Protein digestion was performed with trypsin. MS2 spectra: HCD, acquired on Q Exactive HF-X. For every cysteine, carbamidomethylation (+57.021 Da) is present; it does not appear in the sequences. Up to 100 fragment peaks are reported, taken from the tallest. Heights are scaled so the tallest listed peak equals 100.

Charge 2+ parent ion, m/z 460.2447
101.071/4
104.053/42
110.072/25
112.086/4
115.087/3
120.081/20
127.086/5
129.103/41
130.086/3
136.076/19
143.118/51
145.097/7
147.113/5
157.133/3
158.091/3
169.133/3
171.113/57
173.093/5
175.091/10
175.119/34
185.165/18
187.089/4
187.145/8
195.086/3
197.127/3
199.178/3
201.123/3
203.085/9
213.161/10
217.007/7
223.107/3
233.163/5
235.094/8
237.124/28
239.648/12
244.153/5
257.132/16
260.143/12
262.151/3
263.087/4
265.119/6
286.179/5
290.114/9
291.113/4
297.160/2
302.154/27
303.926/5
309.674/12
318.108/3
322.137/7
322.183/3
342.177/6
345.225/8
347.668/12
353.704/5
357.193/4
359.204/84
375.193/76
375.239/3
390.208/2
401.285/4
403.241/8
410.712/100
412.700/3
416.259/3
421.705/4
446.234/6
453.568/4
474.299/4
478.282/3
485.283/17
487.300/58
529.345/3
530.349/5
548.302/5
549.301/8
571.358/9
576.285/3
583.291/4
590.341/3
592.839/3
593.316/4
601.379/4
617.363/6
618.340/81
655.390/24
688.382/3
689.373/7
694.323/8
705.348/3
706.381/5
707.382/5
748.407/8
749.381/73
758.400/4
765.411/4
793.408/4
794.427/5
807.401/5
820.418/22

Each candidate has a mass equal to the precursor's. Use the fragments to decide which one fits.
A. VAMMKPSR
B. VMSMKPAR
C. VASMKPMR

(A)
Looking at matched b and y ions, we get 13 for A, 4 for B and 6 for C.

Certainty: very high
Assigned peaks:
104.053	imm(M)
112.086	imm(R-NH3)
143.118	a2
158.091	y1-NH3
171.113	b2
175.091	AM-CO internal
175.119	y1
203.085	AM internal
235.094	MM-CO internal
244.153	y4++
260.143	MK internal
262.151	y2
263.087	MM internal
302.154	b3
309.674	y5++
342.177	y3-NH3
357.193	MKP internal
359.204	y3
375.193	y6++
410.712	y7++
487.300	y4
618.340	y5
749.381	y6
820.418	y7